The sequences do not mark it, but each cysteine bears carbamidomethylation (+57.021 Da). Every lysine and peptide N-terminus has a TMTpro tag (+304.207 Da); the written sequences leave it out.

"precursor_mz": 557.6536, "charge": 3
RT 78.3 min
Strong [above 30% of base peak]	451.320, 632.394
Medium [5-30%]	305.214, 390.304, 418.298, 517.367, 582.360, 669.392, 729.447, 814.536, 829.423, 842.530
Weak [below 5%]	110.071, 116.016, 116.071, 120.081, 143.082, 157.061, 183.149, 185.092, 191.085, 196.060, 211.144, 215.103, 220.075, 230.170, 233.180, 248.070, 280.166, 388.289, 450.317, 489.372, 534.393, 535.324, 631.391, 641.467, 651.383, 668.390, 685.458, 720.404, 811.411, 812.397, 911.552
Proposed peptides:
  LVDPLCSMK - 99%
Modified residues: only the fixed ones; Chemical formula: C61[13C]14H129N13[15N]4O20S2; Calculated mass: 1669.9392 Da; Precursor mass error: -0.2 ppm; Explained intensity: 86%; Cleavages seen: 8 of 8; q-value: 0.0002; Measured neutral mass: 1669.939 Da; Order taken from the database: none
Explained peaks: internal-PL-28 183.149; internal-PL 211.144; internal-VD 215.103; internal-CS-28 220.075; internal-CS 248.070; tag ion 305.214; a1 390.304; b1 418.298; y1 451.320; a2 489.372; b2 517.367; y2 582.360; b3 632.394; y3-18 651.383; y3 669.392; b4 729.447; y4-18 811.411; y4-17 812.397; a5 814.536; y4 829.423; b5 842.530

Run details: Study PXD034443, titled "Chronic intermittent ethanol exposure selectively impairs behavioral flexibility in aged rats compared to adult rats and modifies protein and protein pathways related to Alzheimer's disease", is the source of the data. The sample was taken from Rattus norvegicus. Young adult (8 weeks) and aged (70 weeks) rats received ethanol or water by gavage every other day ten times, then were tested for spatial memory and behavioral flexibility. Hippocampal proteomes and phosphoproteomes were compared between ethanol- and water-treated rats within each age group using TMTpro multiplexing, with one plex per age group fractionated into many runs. Sample conditions: material: hippocampus; time: aged (70 weeks old at start); tmt mix: ethanol gavage and water gavage rats; fraction: 12. The sample was digested using trypsin. Measured on Q Exactive HF.